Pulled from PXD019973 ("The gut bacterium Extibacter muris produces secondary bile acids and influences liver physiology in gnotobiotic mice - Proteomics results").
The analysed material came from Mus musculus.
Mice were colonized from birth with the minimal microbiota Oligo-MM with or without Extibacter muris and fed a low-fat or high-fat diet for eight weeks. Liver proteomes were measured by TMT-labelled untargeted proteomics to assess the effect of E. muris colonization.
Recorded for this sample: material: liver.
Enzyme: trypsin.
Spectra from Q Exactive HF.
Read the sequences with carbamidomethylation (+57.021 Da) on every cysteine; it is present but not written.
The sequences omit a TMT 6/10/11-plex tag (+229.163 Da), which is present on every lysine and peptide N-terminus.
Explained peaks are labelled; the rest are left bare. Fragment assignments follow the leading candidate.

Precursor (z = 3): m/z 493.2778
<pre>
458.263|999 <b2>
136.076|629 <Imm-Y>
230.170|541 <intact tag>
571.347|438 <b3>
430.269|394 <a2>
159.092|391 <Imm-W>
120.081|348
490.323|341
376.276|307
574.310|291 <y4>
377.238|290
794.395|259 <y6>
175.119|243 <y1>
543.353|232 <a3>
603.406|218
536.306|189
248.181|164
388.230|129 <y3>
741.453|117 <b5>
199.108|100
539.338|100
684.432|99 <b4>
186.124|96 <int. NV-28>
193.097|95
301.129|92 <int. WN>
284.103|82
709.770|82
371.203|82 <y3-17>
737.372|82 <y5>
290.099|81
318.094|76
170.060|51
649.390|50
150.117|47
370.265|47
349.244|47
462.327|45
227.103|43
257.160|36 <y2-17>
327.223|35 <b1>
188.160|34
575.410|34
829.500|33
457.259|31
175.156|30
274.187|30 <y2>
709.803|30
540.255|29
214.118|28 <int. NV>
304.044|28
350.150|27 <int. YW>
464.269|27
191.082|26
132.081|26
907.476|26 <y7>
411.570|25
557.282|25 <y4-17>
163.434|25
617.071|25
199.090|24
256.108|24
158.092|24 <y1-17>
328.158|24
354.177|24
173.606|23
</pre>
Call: PMILGYWNVR
Posterior probability: 0.99
Formula: C67[13C]4H109N16[15N]O15S; Calculated monoisotopic mass: 1476.8114 Da; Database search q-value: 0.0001; Protein match: Glutathione S-transferase Mu 1 (Gstm1, P10649); Protein positions: 2-11; Organism: Mus musculus; Observed mass: 1476.812 Da; Stretches of unproven order: none